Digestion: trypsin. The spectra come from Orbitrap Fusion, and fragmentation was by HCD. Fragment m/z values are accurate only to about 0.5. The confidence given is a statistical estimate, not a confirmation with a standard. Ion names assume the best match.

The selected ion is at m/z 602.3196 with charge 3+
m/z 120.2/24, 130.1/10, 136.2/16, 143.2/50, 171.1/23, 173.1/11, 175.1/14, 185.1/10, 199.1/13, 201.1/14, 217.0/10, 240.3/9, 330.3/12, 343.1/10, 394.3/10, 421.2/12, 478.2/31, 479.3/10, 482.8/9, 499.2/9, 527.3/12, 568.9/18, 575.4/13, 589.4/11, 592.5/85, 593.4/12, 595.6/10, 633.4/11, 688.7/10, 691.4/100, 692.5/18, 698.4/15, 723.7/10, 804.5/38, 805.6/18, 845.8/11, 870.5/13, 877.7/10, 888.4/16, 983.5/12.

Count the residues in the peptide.
Number of residues: 17.

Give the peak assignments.
120.2 imm. F | 143.2 a2 | 171.1 b2 | 175.1 y1 | 421.2 y3 | 478.2 y4 | 479.3 y4 M+1 | 592.5 y5 | 593.4 y5 M+1 | 691.4 y6 | 692.5 y6 M+1 | 804.5 y7 | 805.6 y7 M+1 | 888.4 b9 | 983.5 b10-H2O

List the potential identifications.
- GLSEEEATALIVNGFVR (high)